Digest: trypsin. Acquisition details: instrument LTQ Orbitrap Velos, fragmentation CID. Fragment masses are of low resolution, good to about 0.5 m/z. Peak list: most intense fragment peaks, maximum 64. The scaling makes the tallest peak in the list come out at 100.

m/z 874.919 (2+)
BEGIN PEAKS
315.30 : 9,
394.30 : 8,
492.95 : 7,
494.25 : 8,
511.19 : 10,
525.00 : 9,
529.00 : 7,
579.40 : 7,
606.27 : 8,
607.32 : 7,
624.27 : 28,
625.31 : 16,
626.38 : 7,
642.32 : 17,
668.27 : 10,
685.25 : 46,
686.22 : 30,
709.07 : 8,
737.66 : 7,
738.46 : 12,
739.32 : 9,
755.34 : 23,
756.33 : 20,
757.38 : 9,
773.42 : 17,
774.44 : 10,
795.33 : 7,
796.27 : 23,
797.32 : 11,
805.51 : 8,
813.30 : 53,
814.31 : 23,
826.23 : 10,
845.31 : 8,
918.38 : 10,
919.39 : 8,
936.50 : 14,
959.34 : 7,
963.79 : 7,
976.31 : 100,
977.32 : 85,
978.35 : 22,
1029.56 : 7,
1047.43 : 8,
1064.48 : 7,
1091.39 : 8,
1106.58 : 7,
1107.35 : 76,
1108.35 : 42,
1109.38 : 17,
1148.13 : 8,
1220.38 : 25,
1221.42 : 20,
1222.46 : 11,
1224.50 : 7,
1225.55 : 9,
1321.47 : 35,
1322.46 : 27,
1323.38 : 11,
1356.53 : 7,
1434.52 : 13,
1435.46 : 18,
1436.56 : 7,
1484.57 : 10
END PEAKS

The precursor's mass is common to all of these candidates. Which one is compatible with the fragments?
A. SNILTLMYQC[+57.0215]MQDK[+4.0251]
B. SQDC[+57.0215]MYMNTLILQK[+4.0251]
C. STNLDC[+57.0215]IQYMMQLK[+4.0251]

SNILTLMYQC[+57.0215]MQDK[+4.0251], labeled A.

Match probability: 99%
Explained peaks: y(3) +QDK[+4.0251] 394.30 | y(5) +C[+57.0215]M 685.25 | y(6) +Q 813.30 | y(7) +Y 976.31 | y(8) +M 1107.35 | y(9) +L 1220.38 | y(10) +T 1321.47 | y(11) +L 1434.52 | b(6) 642.32 | b(7) +M 773.42 | b(8) +Y 936.50 | b(9) +Q 1064.48 | b(10) +C[+57.0215] 1224.50 | y(5)-NH3 668.27 | y(6)-H2O 795.33 | y(6)-NH3 796.27 | y(7)-NH3 959.34 | b(5)-H2O 511.19 | b(6)-H2O 624.27 | b(7)-H2O 755.34 | b(8)-H2O 918.38 | b(9)-NH3 1047.43 | y(6)-NH3 13C 797.32 | y(6) 13C 814.31 | y(8) 13C 1108.35 | y(9) 13C 1221.42 | y(10) 13C 1322.46